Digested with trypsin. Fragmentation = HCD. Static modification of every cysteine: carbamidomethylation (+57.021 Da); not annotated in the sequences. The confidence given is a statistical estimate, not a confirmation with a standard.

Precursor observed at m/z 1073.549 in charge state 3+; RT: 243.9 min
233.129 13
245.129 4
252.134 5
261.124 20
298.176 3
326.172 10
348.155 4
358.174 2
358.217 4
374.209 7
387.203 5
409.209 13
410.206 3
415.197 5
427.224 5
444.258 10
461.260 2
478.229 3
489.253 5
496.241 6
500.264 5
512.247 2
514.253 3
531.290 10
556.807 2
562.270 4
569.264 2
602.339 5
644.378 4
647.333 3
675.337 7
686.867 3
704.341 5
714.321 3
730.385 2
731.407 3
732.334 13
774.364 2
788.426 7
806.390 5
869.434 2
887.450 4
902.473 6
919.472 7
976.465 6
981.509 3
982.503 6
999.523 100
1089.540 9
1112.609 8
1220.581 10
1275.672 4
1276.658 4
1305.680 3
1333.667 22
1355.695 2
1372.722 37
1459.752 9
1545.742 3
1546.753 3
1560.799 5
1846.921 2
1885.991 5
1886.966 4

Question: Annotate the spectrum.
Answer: 233.129 is internal PY-CO | 245.129 is internal PF | 252.134 is b3 | 261.124 is internal PY | 298.176 is internal LSP | 326.172 is internal IPD | 348.155 is internal SPY | 358.174 is internal PPY | 358.217 is internal IMI | 374.209 is internal PYL | 387.203 is a4 | 415.197 is b4 | 427.224 is y4-NH3 | 444.258 is y4 | 489.253 is internal PFIM | 500.264 is y10²⁺ | 512.247 is b5 | 514.253 is internal PDLTS | 531.290 is y5 | 556.807 is y11²⁺ | 562.270 is internal PGYPF | 569.264 is b6 | 602.339 is internal PFIMI | 644.378 is y6 | 686.867 is y13²⁺ | 704.341 is a7 | 714.321 is b7-H2O | 730.385 is y14²⁺ | 731.407 is y7 | 732.334 is b7 | 788.426 is y8 | 902.473 is y9 | 976.465 is b9 | 981.509 is y10-H2O | 982.503 is y10-NH3 | 999.523 is y10 | 1089.540 is b10 | 1112.609 is y11 | 1220.581 is b11 | 1275.672 is y12 | 1305.680 is a12 | 1333.667 is b12 | 1355.695 is y13-NH3 | 1372.722 is y13 | 1459.752 is y14 | 1545.742 is b14 | 1546.753 is b14 13C | 1560.799 is y15 | 1846.921 is b17 | 1885.991 is y18

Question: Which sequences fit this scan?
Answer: GPPYPGYPFIMIPDLTSPYLPNGSLSPTAR
Certainty: very strong

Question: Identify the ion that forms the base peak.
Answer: m/z 999.523, ion y10, the last 10 residues (PNGSLSPTAR), charge 1+.

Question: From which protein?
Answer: Transcription factor 7-like 2 (TCF7L2, Q9NQB0), residues 97 to 126.